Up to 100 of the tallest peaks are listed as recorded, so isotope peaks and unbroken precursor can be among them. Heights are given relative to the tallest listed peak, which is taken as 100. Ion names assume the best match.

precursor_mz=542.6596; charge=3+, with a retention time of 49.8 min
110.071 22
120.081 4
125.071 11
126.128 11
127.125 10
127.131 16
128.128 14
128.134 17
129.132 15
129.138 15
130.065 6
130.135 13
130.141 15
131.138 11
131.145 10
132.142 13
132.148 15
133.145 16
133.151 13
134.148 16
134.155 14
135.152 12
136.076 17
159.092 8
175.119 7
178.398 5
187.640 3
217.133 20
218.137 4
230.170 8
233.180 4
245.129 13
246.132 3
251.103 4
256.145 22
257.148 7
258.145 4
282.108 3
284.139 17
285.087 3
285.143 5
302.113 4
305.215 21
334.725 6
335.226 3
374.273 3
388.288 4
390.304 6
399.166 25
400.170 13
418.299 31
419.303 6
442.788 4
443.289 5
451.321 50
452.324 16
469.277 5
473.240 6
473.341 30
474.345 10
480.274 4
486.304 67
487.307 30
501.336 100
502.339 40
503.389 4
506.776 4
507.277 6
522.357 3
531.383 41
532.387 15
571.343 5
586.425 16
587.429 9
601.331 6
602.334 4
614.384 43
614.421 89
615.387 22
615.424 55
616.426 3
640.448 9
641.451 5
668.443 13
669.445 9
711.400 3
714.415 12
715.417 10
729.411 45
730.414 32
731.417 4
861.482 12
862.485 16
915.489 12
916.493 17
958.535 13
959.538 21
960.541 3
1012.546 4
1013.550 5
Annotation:
mz,ion
175.119,y1
486.304,y4
601.331,y5
714.415,y6
861.482,y7
958.535,y8
418.299,b1
531.383,b2
668.443,b3
334.725,b3(2+)
469.277,y4-NH3
390.304,a1
503.389,a2
640.448,a3
473.240,PFID internal
110.071,imm. H
120.081,imm. F
305.215,cleaved tag
126.128,reporter
127.125,reporter
127.131,reporter
128.128,reporter
128.134,reporter
129.132,reporter
129.138,reporter
130.135,reporter
130.141,reporter
131.138,reporter
131.145,reporter
132.142,reporter
132.148,reporter
133.145,reporter
133.151,reporter
134.148,reporter
134.155,reporter
135.152,reporter
335.226,b3(2+) iso1
419.303,b1 iso1
487.307,y4 iso1
532.387,b2 iso1
602.334,y5 iso1
641.451,a3 iso1
669.445,b3 iso1
715.417,y6 iso1
Proposed sequence: (tmtpro)-LIHPFIDPLTR (near certain, 99%)
Modifications: a TMTpro tag on the N-terminus
Molecular formula: C71[13C]7H125N17[15N]2O18
Calculated mass: 1624.9626 Da
Precursor error: -3.4 ppm
Explained intensity: 41%
Bond coverage: 8 of 10
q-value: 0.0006
From protein: Phosphatidylinositol transfer protein PDR16 (PDR16, P53860)
Protein positions: 255-265
Residues the ladder does not order: P8-T10

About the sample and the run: The sample under study is from Saccharomyces cerevisiae. The study profiles proteome and phosphoproteome changes during S-phase progression and mitotic arrest in budding yeast. Triplicate cultures were synchronized in G1 with alpha factor and released into fresh medium (harvested at 30 and 40 min, early and late S-phase) or into nocodazole (harvested at 90 min, mitotic arrest). Samples were multiplexed with TMT isobaric tags. Experimental condition: strain: W303; material: cells; genotype: wild type; medium: YEPD (yeast extract, peptone, glucose); method: TMT isobaric labelling. The digesting enzyme was trypsin. How were the ions fragmented? By HCD.